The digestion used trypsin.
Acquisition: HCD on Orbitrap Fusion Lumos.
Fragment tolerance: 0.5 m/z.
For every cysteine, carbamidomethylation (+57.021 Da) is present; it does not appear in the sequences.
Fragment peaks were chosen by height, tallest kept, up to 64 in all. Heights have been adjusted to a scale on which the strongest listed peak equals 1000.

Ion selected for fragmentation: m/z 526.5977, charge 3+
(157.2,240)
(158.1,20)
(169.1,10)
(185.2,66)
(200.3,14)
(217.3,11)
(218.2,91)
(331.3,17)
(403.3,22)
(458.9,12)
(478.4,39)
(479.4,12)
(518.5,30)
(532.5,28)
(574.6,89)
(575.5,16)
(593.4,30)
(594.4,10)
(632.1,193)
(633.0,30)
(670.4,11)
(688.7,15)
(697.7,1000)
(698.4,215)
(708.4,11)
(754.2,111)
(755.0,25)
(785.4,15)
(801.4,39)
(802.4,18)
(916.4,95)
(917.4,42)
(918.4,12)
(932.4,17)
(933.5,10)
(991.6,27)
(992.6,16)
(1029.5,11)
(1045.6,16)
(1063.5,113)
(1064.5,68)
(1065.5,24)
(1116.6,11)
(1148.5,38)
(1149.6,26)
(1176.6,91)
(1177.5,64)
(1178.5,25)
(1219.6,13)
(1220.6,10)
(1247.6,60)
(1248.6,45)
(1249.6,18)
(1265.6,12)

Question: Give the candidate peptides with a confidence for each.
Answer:
1) ALMDRPWDDFIAK (secure, 99%)

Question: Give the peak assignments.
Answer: y11^2 697.7; a2 157.2; y10^2 632.1; y12^2 754.2; y2 218.2; y9^2 574.6; b2 185.2; b10 1247.6; b10 isotope 1248.6; y4 478.4; y5 593.4; y8 991.6; a4 403.3; y8 isotope 992.6; y4 isotope 479.4; y6 708.4; y5 isotope 594.4

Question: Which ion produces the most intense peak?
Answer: It is y11^2 at m/z 697.7: the last 11 residues (MDRPWDDFIAK), charge 2+.